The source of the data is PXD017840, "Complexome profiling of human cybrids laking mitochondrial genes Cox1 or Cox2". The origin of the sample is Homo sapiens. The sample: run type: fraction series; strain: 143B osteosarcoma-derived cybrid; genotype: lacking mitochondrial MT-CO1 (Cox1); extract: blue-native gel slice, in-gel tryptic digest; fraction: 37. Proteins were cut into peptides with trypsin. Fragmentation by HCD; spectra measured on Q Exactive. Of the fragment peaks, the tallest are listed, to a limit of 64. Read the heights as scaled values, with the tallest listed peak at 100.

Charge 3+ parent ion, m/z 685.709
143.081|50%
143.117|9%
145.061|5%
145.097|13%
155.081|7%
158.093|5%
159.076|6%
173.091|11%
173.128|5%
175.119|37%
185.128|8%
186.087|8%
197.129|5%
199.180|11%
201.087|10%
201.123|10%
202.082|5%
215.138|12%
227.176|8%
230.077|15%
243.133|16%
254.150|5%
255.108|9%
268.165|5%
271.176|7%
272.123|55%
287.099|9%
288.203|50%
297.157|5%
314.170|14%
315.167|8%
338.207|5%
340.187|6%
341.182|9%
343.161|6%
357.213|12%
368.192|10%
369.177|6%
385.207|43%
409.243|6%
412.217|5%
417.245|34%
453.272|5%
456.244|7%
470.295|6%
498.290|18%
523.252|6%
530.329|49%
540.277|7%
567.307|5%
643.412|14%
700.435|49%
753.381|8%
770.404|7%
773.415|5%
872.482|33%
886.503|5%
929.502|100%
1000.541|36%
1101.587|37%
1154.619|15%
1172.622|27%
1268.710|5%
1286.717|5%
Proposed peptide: AAELIANSLATAGD[Carbamidomethyl]GLIELR - high, 90%
Modified residues: carbamidomethylation on D14; Backbone bonds with an ion: 16 of 19; Protein match: Prohibitin 1 (PHB1, P35232); Location: 220-239; Precursor neutral mass: 2054.105 Da; Order taken from the database: A6-S8
Explained peaks: 175.119 y1, 288.203 y2, 417.245 y3, 530.329 y4, 643.412 y5, 700.435 y6, 872.482 y7, 929.502 y8, 1000.541 y9, 1101.587 y10, 1172.622 y11, 143.081 b2, 272.123 b3, 385.207 b4, 498.290 b5, 770.404 b8, 158.093 y1-NH3, 271.176 y2-NH3, 1154.619 y11-H2O, 753.381 b8-NH3, 357.213 a4, 470.295 a5, 145.097 int. AT-CO, 155.081 int. AT-H2O, 173.091 int. AT, 173.128 int. SL-CO, 185.128 int. IA, 186.087 int. AN, 199.180 int. LI-CO, 201.087 int. AE, 201.123 int. SL, 202.082 int. NS, 215.138 int. EL-CO, 227.176 int. LI, 230.077 int. GD[Carbamidomethyl], 243.133 int. EL, 287.099 int. GD[Carbamidomethyl]G, 297.157 int. NSL-H2O, 314.170 int. AEL, 315.167 int. NSL, 343.161 int. D[Carbamidomethyl]GL, 456.244 int. D[Carbamidomethyl]GLI